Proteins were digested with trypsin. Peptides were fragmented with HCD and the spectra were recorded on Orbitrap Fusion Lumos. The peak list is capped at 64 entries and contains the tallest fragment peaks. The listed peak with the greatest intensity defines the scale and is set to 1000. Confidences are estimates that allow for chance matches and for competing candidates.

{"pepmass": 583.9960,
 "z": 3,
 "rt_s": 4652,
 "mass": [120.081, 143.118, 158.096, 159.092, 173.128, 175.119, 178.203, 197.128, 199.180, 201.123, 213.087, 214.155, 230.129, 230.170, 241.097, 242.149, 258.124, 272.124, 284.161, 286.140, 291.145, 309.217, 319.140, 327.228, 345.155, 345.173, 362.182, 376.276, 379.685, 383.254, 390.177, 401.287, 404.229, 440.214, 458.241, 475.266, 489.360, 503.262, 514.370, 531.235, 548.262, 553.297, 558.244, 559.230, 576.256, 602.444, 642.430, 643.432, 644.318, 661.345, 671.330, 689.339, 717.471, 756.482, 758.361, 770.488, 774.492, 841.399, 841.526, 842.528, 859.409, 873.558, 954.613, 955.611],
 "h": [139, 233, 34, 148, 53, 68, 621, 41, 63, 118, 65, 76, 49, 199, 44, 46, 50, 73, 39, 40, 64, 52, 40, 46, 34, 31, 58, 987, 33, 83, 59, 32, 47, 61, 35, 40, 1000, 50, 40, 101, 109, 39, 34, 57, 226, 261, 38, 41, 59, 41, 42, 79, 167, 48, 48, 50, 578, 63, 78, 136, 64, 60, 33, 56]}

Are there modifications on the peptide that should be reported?
Yes. Modification list: a TMT 6/10/11-plex tag on K15.

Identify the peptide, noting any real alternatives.
WAGGGFLSTVGDLLK(+229.16)
Match probability: 99%

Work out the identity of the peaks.
376.276 y1 | 489.360 y2 | 602.444 y3 | 717.471 y4 | 774.492 y5 | 873.558 y6 | 258.124 b2 | 576.256 b6 | 689.339 b7 | 756.482 y5-H2O | 558.244 b6-H2O | 671.330 b7-H2O | 758.361 b8-H2O | 859.409 b9-H2O | 230.129 a2 | 548.262 a6 | 661.345 a7 | 173.128 internal LS-CO | 201.123 internal LS | 272.124 internal VGD | 286.140 internal GDL | 319.140 internal GGGF | 120.081 imm F | 159.092 imm W | 230.170 cleaved tag

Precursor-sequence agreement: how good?
Expected m/z 583.9961; deviation -0.1 ppm.